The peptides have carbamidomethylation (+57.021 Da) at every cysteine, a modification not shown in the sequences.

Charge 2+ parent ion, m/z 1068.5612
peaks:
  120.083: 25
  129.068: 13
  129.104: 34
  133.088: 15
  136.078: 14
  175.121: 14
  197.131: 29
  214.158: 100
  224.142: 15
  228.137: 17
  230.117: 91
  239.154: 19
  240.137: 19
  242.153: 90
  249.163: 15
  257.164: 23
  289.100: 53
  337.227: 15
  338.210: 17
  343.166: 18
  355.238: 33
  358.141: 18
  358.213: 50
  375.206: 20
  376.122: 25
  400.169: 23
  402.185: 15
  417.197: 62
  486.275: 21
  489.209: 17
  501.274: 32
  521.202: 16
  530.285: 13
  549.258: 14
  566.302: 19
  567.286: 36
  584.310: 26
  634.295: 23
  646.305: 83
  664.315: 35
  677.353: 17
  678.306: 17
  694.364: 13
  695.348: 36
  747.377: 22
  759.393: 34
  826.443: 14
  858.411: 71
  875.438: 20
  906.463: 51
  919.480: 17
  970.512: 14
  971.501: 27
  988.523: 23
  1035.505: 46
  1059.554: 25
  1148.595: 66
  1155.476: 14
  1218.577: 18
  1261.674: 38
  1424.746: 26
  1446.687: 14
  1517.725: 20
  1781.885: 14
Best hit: QIINDQYILEFICQKPN
Probability: 0.99
Modified residues: only the fixed ones | Elemental formula: C96H150N24O29S | Mass error: +16.7 ppm | Bond coverage: 13 of 16 | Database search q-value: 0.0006 | Source protein: Carbamoyl-phosphate synthase small subunit (CKN69_01940, A0A5F0MX12) | Species: Carnobacterium divergens | Measured neutral mass: 2135.108 Da | Residues whose order the peaks leave open: Q1-I2, N4-D5, P16-N17
Annotation: {"immonium F": 120.08, "immonium Y": 136.08, "a2": 214.16, "b2-H2O": 224.14, "IN internal": 228.14, "y2": 230.12, "b2": 242.15, "QK internal": 257.16, "CQ internal": 289.10, "b3-H2O": 337.23, "b3-NH3": 338.21, "IND internal": 343.17, "b3": 355.24, "NDQ internal": 358.14, "y3": 358.21, "ICQ internal": 402.19, "CQK internal": 417.20, "y4": 486.28, "NDQY internal": 521.20, "ICQK internal": 530.29, "FICQ internal": 549.26, "b5-H2O": 566.30, "b5-NH3": 567.29, "b5": 584.31, "y5": 646.31, "b6-H2O": 694.36, "b6-NH3": 695.35, "y6": 759.39, "b7-NH3": 858.41, "b7": 875.44, "y7": 906.46, "b8-H2O": 970.51, "b8-NH3": 971.50, "b8": 988.52, "y8": 1035.51, "precursor-H2O^2": 1059.55, "y9": 1148.60, "y10": 1261.67, "y11": 1424.75, "y14": 1781.89}

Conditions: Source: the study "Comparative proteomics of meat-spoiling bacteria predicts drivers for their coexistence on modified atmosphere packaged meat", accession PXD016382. Sample details: material: bacterial cells; medium: meat simulation medium; time: exponential growth phase. The protein sample was treated with trypsin for digestion. Acquisition details: instrument Q Exactive HF-X, fragmentation HCD.